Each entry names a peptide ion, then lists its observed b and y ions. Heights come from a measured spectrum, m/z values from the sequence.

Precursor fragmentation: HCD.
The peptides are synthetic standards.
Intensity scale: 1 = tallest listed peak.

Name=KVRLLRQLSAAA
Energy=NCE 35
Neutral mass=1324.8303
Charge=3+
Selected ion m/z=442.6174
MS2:
Mz 583.380 Int 1.000 "b10++"
Mz 618.899 Int 0.489 "b11++"
Mz 547.861 Int 0.325 "b9++"
Mz 161.092 Int 0.197 "y2"
Mz 504.345 Int 0.042 "b8++"
Mz 383.774 Int 0.025 "b6++"
Mz 447.803 Int 0.023 "b7++"
Mz 384.272 Int 0.023 "b3"
Mz 599.375 Int 0.020 "y11++"
Mz 766.541 Int 0.004 "b6"
Mz 232.129 Int 0.004 "y3"
Mz 549.841 Int 0.004 "y10++"
Mz 228.171 Int 0.004 "b2"

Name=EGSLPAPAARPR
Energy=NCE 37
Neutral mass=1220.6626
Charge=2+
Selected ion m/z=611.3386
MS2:
Mz 835.490 Int 1.000 "y8"
Mz 418.248 Int 0.882 "y8++"
Mz 274.103 Int 0.579 "b3"
Mz 334.204 Int 0.562 "y6++"
Mz 667.400 Int 0.488 "y6"
Mz 546.817 Int 0.240 "y11++"
Mz 175.119 Int 0.192 "y1"
Mz 738.437 Int 0.179 "y7"
Mz 272.172 Int 0.152 "y2"
Mz 187.071 Int 0.128 "b2"
Mz 369.722 Int 0.109 "y7++"
Mz 474.791 Int 0.101 "y9++"
Mz 1047.558 Int 0.075 "b11"
Mz 499.310 Int 0.057 "y4"
Mz 518.307 Int 0.051 "y10++"

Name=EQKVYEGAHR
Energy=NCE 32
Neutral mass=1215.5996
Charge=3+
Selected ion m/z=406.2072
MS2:
Mz 440.236 Int 1.000 "y4"
Mz 569.279 Int 0.614 "y5"
Mz 175.119 Int 0.553 "y1"
Mz 732.342 Int 0.307 "y6"
Mz 312.178 Int 0.282 "y2"
Mz 383.215 Int 0.240 "y3"
Mz 156.593 Int 0.179 "y2++"
Mz 220.622 Int 0.115 "y4++"
Mz 831.411 Int 0.108 "y7"
Mz 192.111 Int 0.085 "y3++"

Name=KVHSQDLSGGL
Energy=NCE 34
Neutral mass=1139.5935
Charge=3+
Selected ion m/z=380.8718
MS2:
Mz 132.102 Int 1.000 "y1"
Mz 348.177 Int 0.532 "b6++"
Mz 189.123 Int 0.359 "y2"
Mz 695.347 Int 0.187 "b6"
Mz 404.719 Int 0.162 "b7++"
Mz 476.746 Int 0.107 "b9++"
Mz 365.230 Int 0.103 "b3"
Mz 448.235 Int 0.086 "b8++"
Mz 505.257 Int 0.044 "b10++"
Mz 808.431 Int 0.034 "b7"
Mz 228.171 Int 0.031 "b2"
Mz 580.320 Int 0.031 "b5"
Mz 246.145 Int 0.023 "y3"
Mz 290.664 Int 0.022 "b5++"
Mz 452.262 Int 0.022 "b4"
Mz 226.634 Int 0.009 "b4++"
Mz 895.463 Int 0.005 "b8"

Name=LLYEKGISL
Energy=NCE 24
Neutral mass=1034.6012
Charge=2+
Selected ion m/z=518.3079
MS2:
Mz 809.440 Int 1.000 "y7"
Mz 227.175 Int 0.477 "b2"
Mz 219.134 Int 0.135 "y2"
Mz 646.377 Int 0.111 "y6"
Mz 922.524 Int 0.109 "y8"
Mz 817.482 Int 0.096 "b7"
Mz 405.224 Int 0.085 "y7++"
Mz 904.514 Int 0.059 "b8"
Mz 132.102 Int 0.055 "y1"
Mz 517.334 Int 0.047 "y5"
Mz 461.766 Int 0.040 "y8++"
Mz 647.376 Int 0.034 "b5"
Mz 390.239 Int 0.029 "b3"
Mz 452.761 Int 0.026 "b8++"
Mz 704.398 Int 0.019 "b6"
Mz 519.281 Int 0.013 "b4"
Mz 389.239 Int 0.005 "y4"
Mz 409.245 Int 0.002 "b7++"
Mz 332.218 Int 0.002 "y3"

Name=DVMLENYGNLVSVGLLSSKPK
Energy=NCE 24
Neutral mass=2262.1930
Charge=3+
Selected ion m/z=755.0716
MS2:
Mz 902.994 Int 1.000 "y17++"
Mz 959.536 Int 0.750 "y18++"
Mz 1025.056 Int 0.541 "y19++"
Mz 838.473 Int 0.486 "y16++"
Mz 346.143 Int 0.392 "b3"
Mz 215.103 Int 0.386 "b2"
Mz 699.919 Int 0.266 "y14++"
Mz 781.451 Int 0.154 "y15++"
Mz 459.227 Int 0.130 "b4"
Mz 1015.615 Int 0.087 "y10"
Mz 829.514 Int 0.060 "y8"
Mz 588.270 Int 0.060 "b5"
Mz 244.166 Int 0.041 "y2"
Mz 546.325 Int 0.039 "y5"
Mz 1114.683 Int 0.035 "y11"
Mz 671.409 Int 0.027 "y13++"
Mz 659.409 Int 0.026 "y6"
Mz 865.376 Int 0.025 "b7"
Mz 928.583 Int 0.020 "y9"
Mz 415.261 Int 0.018 "y8++"
Mz 557.845 Int 0.014 "y11++"
Mz 1398.832 Int 0.014 "y14"
Mz 702.313 Int 0.011 "b6"
Mz 1149.525 Int 0.009 "b10"
Mz 508.311 Int 0.009 "y10++"
Mz 147.113 Int 0.008 "y1"

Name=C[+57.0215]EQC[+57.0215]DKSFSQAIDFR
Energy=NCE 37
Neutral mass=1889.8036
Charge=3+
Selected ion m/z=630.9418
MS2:
Mz 322.187 Int 1.000 "y2"
Mz 621.336 Int 0.302 "y5"
Mz 836.426 Int 0.237 "y7"
Mz 1070.526 Int 0.170 "y9"
Mz 290.081 Int 0.159 "b2"
Mz 175.119 Int 0.149 "y1"
Mz 550.298 Int 0.127 "y4"
Mz 983.495 Int 0.125 "y8"
Mz 437.214 Int 0.121 "y3"
Mz 749.394 Int 0.109 "y6"
Mz 418.139 Int 0.084 "b3"
Mz 693.197 Int 0.038 "b5"
Mz 1313.648 Int 0.029 "y11"
Mz 1198.621 Int 0.018 "y10"
Mz 578.170 Int 0.017 "b4"
Mz 908.324 Int 0.014 "b7"
Mz 737.343 Int 0.014 "y12++"

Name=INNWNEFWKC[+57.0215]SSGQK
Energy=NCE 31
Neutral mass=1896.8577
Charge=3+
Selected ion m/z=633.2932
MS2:
Mz 892.894 Int 1.000 "y14++"
Mz 666.288 Int 0.721 "y6"
Mz 835.873 Int 0.713 "y13++"
Mz 147.113 Int 0.586 "y1"
Mz 228.134 Int 0.570 "b2"
Mz 685.812 Int 0.537 "y11++"
Mz 778.851 Int 0.521 "y12++"
Mz 794.383 Int 0.501 "y7"
Mz 980.462 Int 0.346 "y8"
Mz 506.257 Int 0.136 "y5"
Mz 628.790 Int 0.114 "y10++"
Mz 342.177 Int 0.110 "b3"
Mz 1127.530 Int 0.110 "y9"
Mz 876.383 Int 0.107 "b14++"
Mz 564.269 Int 0.101 "y9++"
Mz 397.695 Int 0.066 "y7++"

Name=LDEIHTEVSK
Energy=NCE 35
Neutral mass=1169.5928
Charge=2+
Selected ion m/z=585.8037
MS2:
Mz 147.113 Int 1.000 "y1"
Mz 700.362 Int 0.519 "y6"
Mz 229.118 Int 0.509 "b2"
Mz 358.161 Int 0.394 "b3"
Mz 234.145 Int 0.321 "y2"
Mz 563.304 Int 0.317 "y5"
Mz 529.262 Int 0.234 "y9++"
Mz 813.446 Int 0.190 "y7"
Mz 471.748 Int 0.165 "y8++"
Mz 608.304 Int 0.160 "b5"
Mz 838.394 Int 0.159 "b7"
Mz 350.685 Int 0.156 "y6++"
Mz 462.256 Int 0.125 "y4"
Mz 1024.495 Int 0.100 "b9"
Mz 333.213 Int 0.085 "y3"
Mz 407.227 Int 0.082 "y7++"

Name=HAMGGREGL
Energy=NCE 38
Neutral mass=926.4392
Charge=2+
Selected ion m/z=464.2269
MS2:
Mz 790.388 Int 1.000 "y8"
Mz 719.350 Int 0.803 "y7"
Mz 209.103 Int 0.593 "b2"
Mz 588.310 Int 0.259 "y6"
Mz 132.102 Int 0.032 "y1"
Mz 189.123 Int 0.028 "y2"
Mz 398.680 Int 0.021 "b8++"
Mz 340.144 Int 0.020 "b3"
Mz 474.267 Int 0.013 "y4"
Mz 318.166 Int 0.011 "y3"
Mz 305.648 Int 0.011 "b6++"
Mz 397.165 Int 0.008 "b4"

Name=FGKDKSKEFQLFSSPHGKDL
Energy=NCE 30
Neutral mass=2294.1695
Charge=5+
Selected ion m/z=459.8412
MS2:
Mz 494.248 Int 1.000 "y9++"
Mz 420.714 Int 0.622 "y8++"
Mz 333.682 Int 0.608 "y6++"
Mz 460.745 Int 0.557 "b8++"
Mz 666.357 Int 0.412 "y6"
Mz 598.309 Int 0.392 "b10++"
Mz 432.245 Int 0.383 "y4"
Mz 132.102 Int 0.383 "y1"
Mz 569.304 Int 0.370 "y5"
Mz 840.421 Int 0.329 "y8"
Mz 534.280 Int 0.325 "b9++"
Mz 285.156 Int 0.232 "y5++"
Mz 377.198 Int 0.204 "y7++"
Mz 550.790 Int 0.195 "y10++"
Mz 654.851 Int 0.188 "b11++"
Mz 753.389 Int 0.178 "y7"
Mz 247.129 Int 0.172 "y2"
Mz 502.253 Int 0.166 "y13+++"
Mz 448.219 Int 0.164 "b4"
Mz 576.298 Int 0.102 "b15+++"
Mz 576.314 Int 0.102 "b5"
Mz 205.097 Int 0.096 "b2"
Mz 987.489 Int 0.094 "y9"
Mz 375.224 Int 0.083 "y3"
Mz 396.224 Int 0.077 "b7++"
Mz 399.208 Int 0.063 "b10+++"
Mz 329.835 Int 0.061 "y9+++"
Mz 288.661 Int 0.056 "b5++"
Mz 614.820 Int 0.041 "y11++"
Mz 356.522 Int 0.037 "b9+++"
Mz 573.962 Int 0.034 "y15+++"
Mz 367.529 Int 0.030 "y10+++"
Mz 333.192 Int 0.029 "b3"
Mz 332.177 Int 0.028 "b6++"

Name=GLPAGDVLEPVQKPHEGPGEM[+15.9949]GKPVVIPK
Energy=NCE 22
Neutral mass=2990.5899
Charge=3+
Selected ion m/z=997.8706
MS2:
Mz 1070.583 Int 1.000 "y20++"
Mz 244.166 Int 0.760 "y2"
Mz 1191.646 Int 0.404 "y22++"
Mz 852.446 Int 0.392 "b9"
Mz 1135.104 Int 0.349 "y21++"
Mz 1374.723 Int 0.345 "b27++"
Mz 610.320 Int 0.296 "b7"
Mz 723.404 Int 0.194 "b8"
Mz 844.445 Int 0.157 "y16++"
Mz 1327.205 Int 0.139 "y25++"
Mz 1411.250 Int 0.108 "y27++"
Mz 662.868 Int 0.108 "y13++"
Mz 1241.180 Int 0.107 "y23++"
Mz 949.499 Int 0.106 "b10"
Mz 834.441 Int 0.098 "b16++"
Mz 908.493 Int 0.095 "y17++"
Mz 268.166 Int 0.093 "b3"
Mz 1362.723 Int 0.088 "y26++"
Mz 339.203 Int 0.088 "b4"
Mz 357.250 Int 0.080 "y3"
Mz 396.224 Int 0.078 "b5"
Mz 511.251 Int 0.072 "b6"
Mz 1170.586 Int 0.072 "b23++"
Mz 1324.729 Int 0.070 "y13"
Mz 1318.181 Int 0.068 "b26++"
Mz 1004.510 Int 0.068 "b20++"
Mz 652.439 Int 0.063 "y6"
Mz 1298.694 Int 0.055 "y24++"
Mz 171.113 Int 0.054 "b2"
Mz 972.522 Int 0.051 "y18++"
Mz 456.318 Int 0.040 "y4"
Mz 984.591 Int 0.038 "y9"
Mz 1304.721 Int 0.034 "b13"
Mz 769.920 Int 0.034 "b15++"

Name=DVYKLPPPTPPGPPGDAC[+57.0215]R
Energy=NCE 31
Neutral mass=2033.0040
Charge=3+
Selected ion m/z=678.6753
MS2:
Mz 512.237 Int 1.000 "y10++"
Mz 926.415 Int 0.274 "y9"
Mz 463.711 Int 0.150 "y9++"
Mz 619.345 Int 0.142 "b5"
Mz 386.674 Int 0.141 "y7++"
Mz 1011.551 Int 0.119 "b9"
Mz 829.362 Int 0.091 "y8"
Mz 406.187 Int 0.078 "y3"
Mz 675.288 Int 0.073 "y6"
Mz 716.398 Int 0.073 "b6"
Mz 1023.468 Int 0.072 "y10"
Mz 175.119 Int 0.070 "y1"
Mz 772.341 Int 0.062 "y7"
Mz 506.261 Int 0.044 "b4"
Mz 506.279 Int 0.044 "b9++"
Mz 215.103 Int 0.041 "b2"
Mz 659.814 Int 0.038 "y13++"
Mz 708.340 Int 0.037 "y14++"
Mz 358.703 Int 0.029 "b6++"
Mz 813.451 Int 0.024 "b7"
Mz 378.166 Int 0.022 "b3"
Mz 407.229 Int 0.020 "b7++"
Mz 930.453 Int 0.016 "b18++"
Mz 338.148 Int 0.014 "y6++"
Mz 578.235 Int 0.013 "y5"